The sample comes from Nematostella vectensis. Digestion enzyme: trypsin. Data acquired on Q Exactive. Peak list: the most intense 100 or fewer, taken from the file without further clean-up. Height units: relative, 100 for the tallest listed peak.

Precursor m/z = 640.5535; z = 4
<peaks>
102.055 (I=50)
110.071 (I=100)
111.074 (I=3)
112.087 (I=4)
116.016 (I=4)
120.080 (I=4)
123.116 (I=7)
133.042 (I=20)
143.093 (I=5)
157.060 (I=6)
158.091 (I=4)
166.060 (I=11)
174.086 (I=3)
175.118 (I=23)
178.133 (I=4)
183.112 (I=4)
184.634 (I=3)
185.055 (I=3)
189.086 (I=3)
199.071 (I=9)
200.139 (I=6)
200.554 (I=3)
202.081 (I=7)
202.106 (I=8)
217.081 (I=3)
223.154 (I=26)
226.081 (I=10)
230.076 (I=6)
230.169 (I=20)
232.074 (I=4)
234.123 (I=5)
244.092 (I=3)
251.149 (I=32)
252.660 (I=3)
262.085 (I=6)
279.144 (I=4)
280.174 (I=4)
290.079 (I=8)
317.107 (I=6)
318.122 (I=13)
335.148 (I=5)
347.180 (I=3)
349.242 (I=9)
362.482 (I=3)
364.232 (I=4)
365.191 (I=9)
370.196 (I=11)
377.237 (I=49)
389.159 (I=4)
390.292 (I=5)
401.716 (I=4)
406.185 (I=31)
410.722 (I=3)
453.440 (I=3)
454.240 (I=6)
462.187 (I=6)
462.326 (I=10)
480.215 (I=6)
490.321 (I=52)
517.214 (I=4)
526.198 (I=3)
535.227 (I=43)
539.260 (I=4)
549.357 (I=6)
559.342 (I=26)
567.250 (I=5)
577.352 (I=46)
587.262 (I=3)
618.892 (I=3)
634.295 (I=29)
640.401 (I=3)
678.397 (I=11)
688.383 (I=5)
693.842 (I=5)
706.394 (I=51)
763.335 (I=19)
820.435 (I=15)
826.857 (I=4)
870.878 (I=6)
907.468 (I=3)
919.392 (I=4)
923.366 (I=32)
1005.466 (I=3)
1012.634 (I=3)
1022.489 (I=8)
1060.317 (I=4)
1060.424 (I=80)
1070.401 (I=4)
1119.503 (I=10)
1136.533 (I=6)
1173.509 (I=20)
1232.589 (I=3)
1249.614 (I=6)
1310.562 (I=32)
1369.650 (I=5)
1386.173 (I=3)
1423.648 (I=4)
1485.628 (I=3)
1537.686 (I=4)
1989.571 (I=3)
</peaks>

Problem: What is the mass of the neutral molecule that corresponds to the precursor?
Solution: The neutral mass is 2558.185 Da, from (m/z − 1.00728) × 4.

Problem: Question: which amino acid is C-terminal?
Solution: The residue is arginine (R).

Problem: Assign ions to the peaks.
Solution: y(1) (175.118); y(2) (335.148); y(3) (406.185); y(4) (535.227); y(5) (634.295); y(6) (763.335); y(7) (923.366); y(7) 2+ (462.187); y(8) (1060.424); y(9) (1173.509); y(9) 2+ (587.262); y(10) (1310.562); y(11) (1423.648); y(12) (1537.686); y(13) 2+ (826.857); b(1) (377.237); b(2) (490.321); b(3) (577.352); b(4) (706.394); b(5) (820.435); b(6) (907.468); b(7) (1022.489); b(8) (1136.533); b(9) (1249.614); b(10) 2+ (693.842); y(1)-NH3 (158.091); y(2)-NH3 (318.122); y(3)-NH3 (389.159); y(4)-H2O (517.214); b(3)-H2O (559.342); b(4)-H2O (688.383); b(7)-NH3 (1005.466); b(8)-NH3 (1119.503); b(9)-NH3 (1232.589); b(10)-NH3 (1369.650); a(1) (349.242); a(2) (462.326); a(3) (549.357); a(4) (678.397); internal NS-CO (174.086); internal SE-CO (189.086); internal SE-H2O (199.071); internal NS (202.081); internal SE (217.081); internal IH-CO (223.154); internal EN-H2O (226.081); internal DN (230.076); internal AC[Carbamidomethyl] (232.074); internal EN (244.092); internal IH (251.149); internal C[Carbamidomethyl]E-CO (262.085); internal C[Carbamidomethyl]E (290.079); internal NSD (317.107); internal IHI (364.232); internal NIH (365.191); internal DNIH (480.215); imm(E) (102.055); imm(H) (110.071); imm(R-NH3) (112.087); imm(F) (120.080); imm(C(cam)) (133.042); whole tag (230.169); imm(H) M+1 (111.074)

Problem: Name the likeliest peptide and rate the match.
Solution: [TMT6plex]-FLSENSDNIHIHC[Carbamidomethyl]EVEAC[Carbamidomethyl]R
Confidence: secure, 99%

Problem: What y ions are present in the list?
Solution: y1, y2, y3, y4, y5, y6, y7, y8, y9, y10, y11, y12 and y13.